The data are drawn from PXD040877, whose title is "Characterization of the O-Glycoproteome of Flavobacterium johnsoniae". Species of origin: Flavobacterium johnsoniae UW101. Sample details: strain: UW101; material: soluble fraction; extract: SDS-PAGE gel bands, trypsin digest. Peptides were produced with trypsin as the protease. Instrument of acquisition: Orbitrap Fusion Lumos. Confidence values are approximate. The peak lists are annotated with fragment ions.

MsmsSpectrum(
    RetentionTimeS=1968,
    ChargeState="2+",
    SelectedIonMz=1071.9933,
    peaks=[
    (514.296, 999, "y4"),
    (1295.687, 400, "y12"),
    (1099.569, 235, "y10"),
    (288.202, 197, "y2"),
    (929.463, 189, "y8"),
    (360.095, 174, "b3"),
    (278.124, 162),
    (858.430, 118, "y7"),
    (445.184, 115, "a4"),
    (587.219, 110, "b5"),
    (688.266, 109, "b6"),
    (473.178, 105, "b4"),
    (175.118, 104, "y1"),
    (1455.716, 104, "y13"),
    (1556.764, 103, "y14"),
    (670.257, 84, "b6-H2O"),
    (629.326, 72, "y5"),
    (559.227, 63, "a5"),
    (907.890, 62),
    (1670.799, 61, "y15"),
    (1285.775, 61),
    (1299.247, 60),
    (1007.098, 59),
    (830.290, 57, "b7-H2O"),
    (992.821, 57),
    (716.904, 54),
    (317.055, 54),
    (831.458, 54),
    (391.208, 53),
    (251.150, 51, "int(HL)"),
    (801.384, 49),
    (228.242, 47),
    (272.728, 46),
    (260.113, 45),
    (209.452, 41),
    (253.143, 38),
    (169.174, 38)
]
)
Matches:
1) AC[Trioxidation]HLNTC[Carbamidomethyl]PVGIATQDPELR (probable, 85%)
Modified residues: trioxidation on C2 and carbamidomethylation on C7
Monoisotopic mass: 2141.9834 Da
Error: -5.3 ppm
Bonds covered: 12 of 18
Precursor neutral mass: 2141.972 Da
Order taken from the database: A1-H3, P8-V9, G10-I11, T13-Q14, P16-E17